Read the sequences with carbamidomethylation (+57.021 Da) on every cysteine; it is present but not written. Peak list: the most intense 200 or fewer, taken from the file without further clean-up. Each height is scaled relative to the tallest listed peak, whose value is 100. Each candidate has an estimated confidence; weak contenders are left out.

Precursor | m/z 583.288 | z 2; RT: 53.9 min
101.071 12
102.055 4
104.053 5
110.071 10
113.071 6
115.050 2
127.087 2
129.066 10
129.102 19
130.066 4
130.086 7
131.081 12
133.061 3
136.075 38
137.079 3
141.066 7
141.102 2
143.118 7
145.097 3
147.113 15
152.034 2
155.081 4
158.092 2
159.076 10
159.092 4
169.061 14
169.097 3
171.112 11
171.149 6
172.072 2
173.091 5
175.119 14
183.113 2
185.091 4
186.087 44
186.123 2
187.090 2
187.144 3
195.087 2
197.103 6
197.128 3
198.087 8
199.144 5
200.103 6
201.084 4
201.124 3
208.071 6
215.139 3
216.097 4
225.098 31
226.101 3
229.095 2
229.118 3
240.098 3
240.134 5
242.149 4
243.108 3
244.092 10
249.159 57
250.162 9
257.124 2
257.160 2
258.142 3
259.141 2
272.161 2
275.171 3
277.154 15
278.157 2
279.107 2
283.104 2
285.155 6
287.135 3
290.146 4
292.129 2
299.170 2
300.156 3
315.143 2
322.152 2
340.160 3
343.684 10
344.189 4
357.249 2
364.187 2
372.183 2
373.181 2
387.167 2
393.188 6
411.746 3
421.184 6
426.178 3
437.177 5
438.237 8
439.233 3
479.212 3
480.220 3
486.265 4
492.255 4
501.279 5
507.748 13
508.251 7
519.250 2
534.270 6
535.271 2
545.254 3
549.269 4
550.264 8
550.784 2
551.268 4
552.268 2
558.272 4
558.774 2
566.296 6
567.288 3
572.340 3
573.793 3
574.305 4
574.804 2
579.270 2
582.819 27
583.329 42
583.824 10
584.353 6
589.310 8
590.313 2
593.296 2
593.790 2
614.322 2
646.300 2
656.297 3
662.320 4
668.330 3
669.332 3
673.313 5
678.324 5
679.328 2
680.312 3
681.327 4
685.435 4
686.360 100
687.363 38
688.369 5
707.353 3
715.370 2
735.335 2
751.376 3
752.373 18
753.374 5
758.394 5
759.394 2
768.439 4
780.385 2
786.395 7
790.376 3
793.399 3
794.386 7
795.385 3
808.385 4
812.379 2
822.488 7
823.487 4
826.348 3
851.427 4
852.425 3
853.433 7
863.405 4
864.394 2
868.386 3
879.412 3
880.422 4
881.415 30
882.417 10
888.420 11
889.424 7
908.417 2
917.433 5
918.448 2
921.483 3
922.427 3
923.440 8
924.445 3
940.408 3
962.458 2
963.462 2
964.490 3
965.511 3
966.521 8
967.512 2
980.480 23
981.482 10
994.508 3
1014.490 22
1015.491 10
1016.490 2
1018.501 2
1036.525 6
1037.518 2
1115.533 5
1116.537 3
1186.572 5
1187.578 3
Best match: GQVEWQYQK
ID confidence: very strong, 99%
Not ruled out: none in contention
Chemical formula: C53H76N14O16
Intensity explained: 23%
Bonds covered: 7 of 8
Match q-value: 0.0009
Measured neutral mass: 1164.561 Da
Residues the ladder does not order: G1-Q2
Marked peaks: 101.071: imm. Q; 102.055: imm. E; 129.102: y(1)-H2O; 130.086: y(1)-NH3; 136.075: imm. Y; 137.079: imm. Y 13C; 147.113: y(1); 158.092: a(2); 159.092: imm. W; 169.061: b(2)-NH3; 186.087: b(2); 187.090: b(2) 13C; 257.160: a(3); 258.142: y(2)-NH3; 275.171: y(2); 285.155: b(3); 438.237: y(3); 549.269: y(4)-NH3; 566.296: y(4); 752.373: y(5); 753.374: y(5) 13C; 863.405: y(6)-H2O; 864.394: y(6)-NH3; 881.415: y(6); 882.417: y(6) 13C; 980.480: y(7); 981.482: y(7) 13C

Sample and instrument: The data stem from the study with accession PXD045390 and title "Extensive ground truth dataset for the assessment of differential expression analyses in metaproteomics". Digestion was done with trypsin. The spectra come from Orbitrap Exploris 480, and fragmentation was by HCD.